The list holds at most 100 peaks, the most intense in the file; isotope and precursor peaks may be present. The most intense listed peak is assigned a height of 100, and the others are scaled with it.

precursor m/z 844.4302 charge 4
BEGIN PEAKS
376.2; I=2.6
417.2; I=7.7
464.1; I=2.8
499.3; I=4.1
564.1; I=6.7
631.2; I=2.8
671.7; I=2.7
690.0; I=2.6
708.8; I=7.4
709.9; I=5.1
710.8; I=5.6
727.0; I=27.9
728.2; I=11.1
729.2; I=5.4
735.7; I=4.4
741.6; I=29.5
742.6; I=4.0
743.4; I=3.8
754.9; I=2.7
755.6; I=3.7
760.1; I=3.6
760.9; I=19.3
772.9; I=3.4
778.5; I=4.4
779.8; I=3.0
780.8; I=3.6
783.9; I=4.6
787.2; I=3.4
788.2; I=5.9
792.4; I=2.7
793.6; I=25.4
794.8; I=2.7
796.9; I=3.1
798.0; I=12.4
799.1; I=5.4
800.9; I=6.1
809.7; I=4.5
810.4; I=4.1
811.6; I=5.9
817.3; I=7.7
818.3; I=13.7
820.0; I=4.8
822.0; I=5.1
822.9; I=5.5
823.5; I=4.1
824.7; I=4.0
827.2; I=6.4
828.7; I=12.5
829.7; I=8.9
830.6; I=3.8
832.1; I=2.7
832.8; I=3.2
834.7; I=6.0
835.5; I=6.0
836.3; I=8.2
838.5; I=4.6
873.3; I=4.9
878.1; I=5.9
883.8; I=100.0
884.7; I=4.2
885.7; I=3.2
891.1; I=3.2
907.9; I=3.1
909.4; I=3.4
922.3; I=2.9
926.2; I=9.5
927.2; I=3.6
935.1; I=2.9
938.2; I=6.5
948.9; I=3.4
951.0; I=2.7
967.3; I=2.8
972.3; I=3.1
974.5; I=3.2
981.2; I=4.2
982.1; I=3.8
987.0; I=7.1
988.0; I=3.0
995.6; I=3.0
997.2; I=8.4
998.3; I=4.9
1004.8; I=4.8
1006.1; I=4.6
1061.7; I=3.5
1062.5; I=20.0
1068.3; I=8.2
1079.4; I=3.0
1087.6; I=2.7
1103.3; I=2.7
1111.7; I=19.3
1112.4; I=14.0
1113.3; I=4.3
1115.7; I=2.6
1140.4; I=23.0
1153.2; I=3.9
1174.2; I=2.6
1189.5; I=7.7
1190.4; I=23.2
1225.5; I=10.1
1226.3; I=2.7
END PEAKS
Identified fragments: {"564.1": "y4", "727.0": "y5 +Y", "798.0": "y6 +A", "926.2": "y7 +Q", "997.2": "y8 +A", "1153.2": "y10 +GV", "1062.5": "b18(2+)", "1111.7": "b19(2+) +V", "1140.4": "b20(2+) +G", "1225.5": "b22(2+) +VA", "1112.4": "b9-H2O", "728.2": "y5+i", "799.1": "y6+i", "927.2": "y7+i", "998.3": "y8+i", "1113.3": "b9-H2O+i"}
Peptide matches:
* [TMT6plex]-EAIAAATC[Carbamidomethyl]LTEALVDHLNVGVAQAYM[Oxidation]NQR (very strong, 99%)
PTMs: a TMT 6/10/11-plex tag on the N-terminus, carbamidomethylation on C8 and oxidation on M26; Precursor mass error: -1.3 ppm; Backbone bonds with an ion: 8 of 28; Source protein: Biogenesis of lysosome-related organelles complex 1 subunit 1 (Bloc1s1, O55102); Measured neutral mass: 3373.692 Da; Order not shown by the fragments: E1-N18, M26-R29

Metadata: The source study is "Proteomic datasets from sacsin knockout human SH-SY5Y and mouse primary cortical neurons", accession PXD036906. This sample is of Mus musculus origin. Proteolysis was carried out with trypsin. Fragmentation mode: CID. Fragments were measured at unit resolution, so match them within 0.5 m/z.